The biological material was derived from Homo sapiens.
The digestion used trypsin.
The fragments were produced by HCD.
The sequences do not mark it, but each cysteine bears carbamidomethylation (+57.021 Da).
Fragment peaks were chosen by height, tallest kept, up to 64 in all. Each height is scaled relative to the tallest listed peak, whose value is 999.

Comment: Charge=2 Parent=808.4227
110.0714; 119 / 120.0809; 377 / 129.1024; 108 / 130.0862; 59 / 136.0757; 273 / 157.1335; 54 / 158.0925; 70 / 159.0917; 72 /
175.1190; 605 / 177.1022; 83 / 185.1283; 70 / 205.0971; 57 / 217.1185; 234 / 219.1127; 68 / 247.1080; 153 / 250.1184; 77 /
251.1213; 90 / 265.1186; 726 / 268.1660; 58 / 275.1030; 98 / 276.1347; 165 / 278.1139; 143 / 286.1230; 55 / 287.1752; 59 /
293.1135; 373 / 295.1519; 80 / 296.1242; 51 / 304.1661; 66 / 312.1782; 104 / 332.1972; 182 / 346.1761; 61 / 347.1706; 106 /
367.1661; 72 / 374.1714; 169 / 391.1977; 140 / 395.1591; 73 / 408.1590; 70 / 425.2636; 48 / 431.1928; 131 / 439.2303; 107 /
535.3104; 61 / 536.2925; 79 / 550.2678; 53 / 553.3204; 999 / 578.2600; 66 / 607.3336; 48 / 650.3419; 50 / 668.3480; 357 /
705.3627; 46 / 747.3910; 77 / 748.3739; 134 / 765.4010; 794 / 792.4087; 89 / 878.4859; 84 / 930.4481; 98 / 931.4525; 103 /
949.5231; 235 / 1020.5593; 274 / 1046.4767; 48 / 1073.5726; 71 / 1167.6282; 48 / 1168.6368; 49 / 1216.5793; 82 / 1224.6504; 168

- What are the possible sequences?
  EYVGFAALPN[Deamidated]QLHR
Estimated confidence: high, 98%
Not ruled out: -

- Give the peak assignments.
  - 110.07: immonium H
- 120.08: immonium F
- 136.08: immonium Y
- 157.13: internal AL-CO
- 158.09: y1-NH3
- 175.12: y1
- 177.10: internal GF-CO
- 185.13: internal AL
- 205.10: internal GF
- 219.11: internal FA
- 265.12: a2
- 275.10: b2-H2O
- 276.13: internal GFA
- 293.11: b2
- 295.15: y2-NH3
- 304.17: internal VGF
- 312.18: y2
- 347.17: internal GFAA
- 374.17: b3-H2O
- 425.26: y3
- 431.19: b4-H2O
- 535.31: y4-H2O
- 536.29: y4-NH3
- 553.32: y4
- 578.26: b5-H2O
- 668.35: y5
- 748.37: y6-NH3
- 765.40: y6
- 878.49: y7
- 949.52: y8
- 1020.56: y9
- 1046.48: b10-NH3
- 1167.63: y10
- 1168.64: y10 isotope
- 1224.65: y11

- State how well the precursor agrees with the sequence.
  theoretical_mz=808.4150; error=+9.5 ppm.

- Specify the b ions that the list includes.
  b2.